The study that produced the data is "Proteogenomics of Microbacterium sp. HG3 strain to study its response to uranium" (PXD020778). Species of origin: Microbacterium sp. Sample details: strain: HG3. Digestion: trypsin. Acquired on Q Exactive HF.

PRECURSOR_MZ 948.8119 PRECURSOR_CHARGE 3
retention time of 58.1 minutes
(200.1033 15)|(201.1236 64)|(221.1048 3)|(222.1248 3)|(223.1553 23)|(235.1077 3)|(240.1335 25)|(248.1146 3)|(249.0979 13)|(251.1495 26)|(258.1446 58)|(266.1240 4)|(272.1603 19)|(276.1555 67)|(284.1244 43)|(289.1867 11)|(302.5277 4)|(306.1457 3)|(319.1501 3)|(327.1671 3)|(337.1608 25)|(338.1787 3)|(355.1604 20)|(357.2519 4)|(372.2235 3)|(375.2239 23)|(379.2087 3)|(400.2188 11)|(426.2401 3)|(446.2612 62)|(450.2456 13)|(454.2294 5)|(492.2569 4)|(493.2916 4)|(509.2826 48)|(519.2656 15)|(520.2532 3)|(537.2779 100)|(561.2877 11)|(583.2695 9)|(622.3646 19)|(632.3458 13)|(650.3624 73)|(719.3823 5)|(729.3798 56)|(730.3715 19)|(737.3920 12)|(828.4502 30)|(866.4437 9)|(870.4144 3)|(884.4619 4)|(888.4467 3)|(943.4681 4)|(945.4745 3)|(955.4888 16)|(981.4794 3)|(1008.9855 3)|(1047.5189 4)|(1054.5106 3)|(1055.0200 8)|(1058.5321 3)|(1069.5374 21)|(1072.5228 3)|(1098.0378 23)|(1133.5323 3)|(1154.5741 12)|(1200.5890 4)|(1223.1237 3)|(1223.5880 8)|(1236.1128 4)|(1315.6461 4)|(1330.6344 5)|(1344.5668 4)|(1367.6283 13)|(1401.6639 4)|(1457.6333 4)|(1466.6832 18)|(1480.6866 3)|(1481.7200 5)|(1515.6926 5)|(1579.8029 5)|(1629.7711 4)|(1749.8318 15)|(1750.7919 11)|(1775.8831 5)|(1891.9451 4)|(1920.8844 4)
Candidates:
  SIAQHISFANPSYLSREDVPADAVEK (secure, 99%)
Precursor error: +1.7 ppm | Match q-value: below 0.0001 | From protein: Translation elongation factor Ts (tsf, A0ACD4B1G6) | Residues whose order the peaks leave open: S1-I2, P11-L14, S15-R16, P20-A21, E25-K26
Peak labels: 200.1033 (AQ internal); 201.1236 (b2); 223.1553 (HI-CO internal); 235.1077 (SF internal); 251.1495 (HI internal); 258.1446 (y2-H2O); 266.1240 (QH internal); 272.1603 (b3); 276.1555 (y2); 284.1244 (PAD internal); 306.1457 (SFA internal); 337.1608 (AQH internal); 355.1604 (PADA internal); 372.2235 (a4); 375.2239 (y3); 379.2087 (QHI internal); 400.2188 (b4); 446.2612 (y4); 450.2456 (IAQH internal); 454.2294 (PADAV internal); 509.2826 (a5); 519.2656 (b5-H2O); 520.2532 (b5-NH3); 537.2779 (b5); 561.2877 (y5); 583.2695 (PADAVE internal); 622.3646 (a6); 632.3458 (b6-H2O); 650.3624 (b6); 719.3823 (b7-H2O); 729.3798 (y7); 737.3920 (b7); 828.4502 (y8); 866.4437 (b8-H2O); 884.4619 (b8); 888.4467 (y16++); 943.4681 (y9); 945.4745 (y17++); 955.4888 (b9); 1008.9855 (b18++); 1054.5106 (y19++); 1058.5321 (b19++); 1069.5374 (b10); 1072.5228 (y10); 1098.0378 (y20++); 1154.5741 (y21++); 1223.1237 (y22++); 1315.6461 (y12); 1775.8831 (y16)